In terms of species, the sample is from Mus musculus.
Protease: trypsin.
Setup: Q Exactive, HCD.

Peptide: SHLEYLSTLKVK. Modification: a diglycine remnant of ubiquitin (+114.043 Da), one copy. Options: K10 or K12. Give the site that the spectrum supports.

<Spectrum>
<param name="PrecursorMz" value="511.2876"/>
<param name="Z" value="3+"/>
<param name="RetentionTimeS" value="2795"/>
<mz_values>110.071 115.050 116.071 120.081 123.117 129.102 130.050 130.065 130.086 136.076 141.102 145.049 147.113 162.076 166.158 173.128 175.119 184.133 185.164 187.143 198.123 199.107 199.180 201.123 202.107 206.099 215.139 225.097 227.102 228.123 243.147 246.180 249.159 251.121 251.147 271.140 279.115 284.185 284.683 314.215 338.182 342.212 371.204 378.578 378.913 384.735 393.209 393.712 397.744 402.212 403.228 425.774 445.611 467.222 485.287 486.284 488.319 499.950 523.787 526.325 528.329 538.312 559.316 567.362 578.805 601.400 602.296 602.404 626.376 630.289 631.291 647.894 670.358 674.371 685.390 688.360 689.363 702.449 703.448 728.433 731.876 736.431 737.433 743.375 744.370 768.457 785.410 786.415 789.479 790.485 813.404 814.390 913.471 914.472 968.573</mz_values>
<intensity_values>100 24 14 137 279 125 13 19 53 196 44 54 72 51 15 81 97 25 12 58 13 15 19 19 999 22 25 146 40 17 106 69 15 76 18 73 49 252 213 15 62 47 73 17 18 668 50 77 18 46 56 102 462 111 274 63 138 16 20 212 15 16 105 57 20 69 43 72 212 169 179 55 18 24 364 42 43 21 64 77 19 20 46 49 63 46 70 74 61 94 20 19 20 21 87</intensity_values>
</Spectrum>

The modification is assigned to K10: SHLEYLSTLK(gg)VK. The ion evidence from y1 at 147.113 and y2 at 246.180 matches a modified K10 and not a modification on K12.

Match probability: 0.99
Peak labels: 110.071 = imm. H; 129.102 = y1-H2O; 130.086 = y1-NH3; 136.076 = imm. Y; 147.113 = y1; 225.097 = b2; 246.180 = y2; 338.182 = b3; 467.222 = b4; 488.319 = y3; 601.400 = y4; 602.296 = a5; 630.289 = b5; 702.449 = y5; 743.375 = b6; 789.479 = y6